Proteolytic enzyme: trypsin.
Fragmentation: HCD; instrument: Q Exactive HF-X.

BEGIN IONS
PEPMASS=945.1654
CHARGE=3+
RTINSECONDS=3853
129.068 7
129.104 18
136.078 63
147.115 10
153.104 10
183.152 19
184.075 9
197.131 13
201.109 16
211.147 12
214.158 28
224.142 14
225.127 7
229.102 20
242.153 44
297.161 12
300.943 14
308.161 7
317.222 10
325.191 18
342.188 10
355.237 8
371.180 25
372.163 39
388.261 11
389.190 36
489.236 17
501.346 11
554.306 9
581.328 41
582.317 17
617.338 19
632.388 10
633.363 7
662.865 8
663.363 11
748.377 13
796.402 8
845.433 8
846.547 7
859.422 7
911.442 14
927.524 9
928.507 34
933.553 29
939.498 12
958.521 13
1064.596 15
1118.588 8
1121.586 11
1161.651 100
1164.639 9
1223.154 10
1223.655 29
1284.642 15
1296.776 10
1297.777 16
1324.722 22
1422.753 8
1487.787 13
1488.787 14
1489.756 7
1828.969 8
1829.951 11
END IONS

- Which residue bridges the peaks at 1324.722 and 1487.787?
  Subtraction gives 163.065, which matches the residue mass of tyrosine (Y) (163.063).

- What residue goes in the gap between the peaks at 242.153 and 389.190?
  The observed gap, 147.037, agrees with the residue mass of methionine (M) with oxidation, 147.035.

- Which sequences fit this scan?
  1. QLM(ox)PIYDKPMIYYPMSTLMLAGIK: 99%

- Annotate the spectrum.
  147.115: y1
317.222: y3
388.261: y4
501.346: y5
632.388: y6
933.553: y9
1064.596: y10
1161.651: y11
581.328: y11++
1324.722: y12
662.865: y12++
1487.787: y13
1828.969: y16
1223.154: y21++
242.153: b2
389.190: b3
129.104: y1-H2O
224.142: b2-H2O
225.127: b2-NH3
325.191: b3-CH4SO
371.180: b3-H2O
372.163: b3-NH3
859.422: b7-H2O
214.158: a2
939.498: precursor-NH3+++
129.068: internal-AG
183.152: internal-PI-CO
201.109: internal-PM-CO
211.147: internal-PI
229.102: internal-PM
342.188: internal-PMI
355.237: internal-LAGI
617.338: internal-PIYDK
136.078: imm. Y
663.363: y12++ M+1
1223.655: y21++ M+1
1488.787: y13 M+1

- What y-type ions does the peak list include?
  y1, y3, y4, y5, y6, y9, y10, y11, y12, y13, y16 and y21.

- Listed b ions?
  b2 and b3.

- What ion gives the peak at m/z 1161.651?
  The signal at m/z 1161.651 is annotated y11: the last 11 residues (PMSTLMLAGIK), charge 1+.

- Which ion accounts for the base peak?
  Peak at m/z 1161.651, assigned y11: the last 11 residues (PMSTLMLAGIK), charge 1+.